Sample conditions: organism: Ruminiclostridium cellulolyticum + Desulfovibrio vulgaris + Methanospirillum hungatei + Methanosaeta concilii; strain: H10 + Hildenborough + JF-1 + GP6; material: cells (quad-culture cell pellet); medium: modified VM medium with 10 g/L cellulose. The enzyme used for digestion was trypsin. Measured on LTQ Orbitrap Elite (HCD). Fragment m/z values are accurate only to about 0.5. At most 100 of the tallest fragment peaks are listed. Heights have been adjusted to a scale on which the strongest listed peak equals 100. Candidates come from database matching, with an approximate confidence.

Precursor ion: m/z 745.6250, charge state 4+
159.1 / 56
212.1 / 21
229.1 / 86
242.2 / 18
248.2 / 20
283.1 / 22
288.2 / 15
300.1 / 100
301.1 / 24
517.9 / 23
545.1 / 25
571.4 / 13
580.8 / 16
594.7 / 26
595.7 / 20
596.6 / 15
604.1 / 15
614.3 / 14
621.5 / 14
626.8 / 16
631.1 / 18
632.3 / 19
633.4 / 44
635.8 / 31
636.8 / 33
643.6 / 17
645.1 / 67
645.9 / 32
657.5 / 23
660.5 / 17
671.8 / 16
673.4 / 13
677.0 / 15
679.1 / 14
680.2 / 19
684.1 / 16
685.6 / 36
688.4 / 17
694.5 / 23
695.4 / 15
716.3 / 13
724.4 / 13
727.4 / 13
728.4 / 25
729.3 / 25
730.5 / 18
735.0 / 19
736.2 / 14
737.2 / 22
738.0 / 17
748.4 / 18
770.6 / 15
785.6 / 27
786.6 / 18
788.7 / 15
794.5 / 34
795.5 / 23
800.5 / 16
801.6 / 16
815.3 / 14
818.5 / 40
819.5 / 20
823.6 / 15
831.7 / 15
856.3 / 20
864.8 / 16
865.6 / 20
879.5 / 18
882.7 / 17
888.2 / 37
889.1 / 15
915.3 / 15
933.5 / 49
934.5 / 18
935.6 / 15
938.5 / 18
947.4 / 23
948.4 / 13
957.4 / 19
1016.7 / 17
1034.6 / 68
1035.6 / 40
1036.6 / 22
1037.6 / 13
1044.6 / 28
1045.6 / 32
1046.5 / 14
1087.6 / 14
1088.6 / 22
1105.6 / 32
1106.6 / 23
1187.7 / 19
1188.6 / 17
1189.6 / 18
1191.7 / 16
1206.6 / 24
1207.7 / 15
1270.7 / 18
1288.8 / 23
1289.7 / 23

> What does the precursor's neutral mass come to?
It is 2978.471 Da, since (m/z − 1.00728) × 4 gives that value.

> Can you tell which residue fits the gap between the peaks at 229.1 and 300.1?
Observed 71.0, residue mass 71.0, matched to alanine (A).

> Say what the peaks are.
y2 (248.2), y6 (633.4), y8 (818.5), y9 (933.5), y10 (1034.6), y10 2+ (517.9), y11 (1105.6), y12 (1206.6), y18 2+ (947.4), b2 (229.1), b3 (300.1), b11 (1187.7), b12 2+ (645.1), b13 2+ (694.5), b15 2+ (794.5), y12-NH3 (1189.6), b2-NH3 (212.1), b3-NH3 (283.1), b15-H2O 2+ (785.6), b17 2+ or y18-H2O 2+ (938.5), imm(W) (159.1), y8 isotope (819.5), y9 isotope (934.5), y10 isotope (1035.6), y11 isotope (1106.6), y12 isotope (1207.7)

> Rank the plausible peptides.
NNAPEAYRLGTTVVTWTATDANGNTITK
Estimated confidence: very high, 99%
Competing matches: none found

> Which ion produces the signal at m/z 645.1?
The ion b12 2+ gives the peak at m/z 645.1; it corresponds to the first 12 residues (NNAPEAYRLGTT), charge 2+.

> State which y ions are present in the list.
y2, y6, y8, y9, y10, y11, y12 and y18.

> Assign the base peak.
Peak m/z 300.1 -> b3: the first 3 residues (NNA), charge 1+.